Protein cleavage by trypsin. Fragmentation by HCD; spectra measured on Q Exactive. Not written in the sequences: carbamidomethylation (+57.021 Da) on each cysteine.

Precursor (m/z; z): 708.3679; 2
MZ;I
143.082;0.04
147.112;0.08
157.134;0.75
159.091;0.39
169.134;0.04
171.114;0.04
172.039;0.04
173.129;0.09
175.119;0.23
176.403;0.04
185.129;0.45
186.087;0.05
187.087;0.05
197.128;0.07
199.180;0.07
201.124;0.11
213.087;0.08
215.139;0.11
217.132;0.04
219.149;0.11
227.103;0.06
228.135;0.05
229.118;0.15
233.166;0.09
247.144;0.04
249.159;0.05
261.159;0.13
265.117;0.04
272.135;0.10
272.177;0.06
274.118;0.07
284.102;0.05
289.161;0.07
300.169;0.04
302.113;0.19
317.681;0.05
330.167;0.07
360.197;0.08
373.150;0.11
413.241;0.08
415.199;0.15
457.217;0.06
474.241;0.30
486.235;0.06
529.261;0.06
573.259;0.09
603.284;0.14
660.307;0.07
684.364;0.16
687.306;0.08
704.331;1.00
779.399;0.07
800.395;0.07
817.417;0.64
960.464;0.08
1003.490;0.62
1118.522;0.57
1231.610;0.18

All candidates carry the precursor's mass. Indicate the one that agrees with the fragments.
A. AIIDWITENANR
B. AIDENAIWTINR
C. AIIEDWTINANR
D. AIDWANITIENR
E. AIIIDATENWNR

Option A. Matches among the b and y ions: 12 for A, 4 for B, 7 for C, 5 for D and 5 for E.

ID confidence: 99%
Fragment annotation:
704.331  y6
157.134  a2
817.417  y7
1003.490  y8
1118.522  y9
185.129  b2
159.091  Imm-W
474.241  y4
175.119  y1
302.113  internal-DW
1231.610  y10
415.199  internal-IDW
229.118  internal-ID
603.284  y5
215.139  internal-IT
201.124  internal-ID-CO
272.135  y2-NH3
360.197  y3
413.241  b4
687.306  y6-NH3
800.395  y7-NH3
274.118  internal-DW-CO
197.128  internal-IT-H2O
289.161  y2
272.177  internal-WI-CO
457.217  y4-NH3
186.087  internal-NA
300.169  internal-WI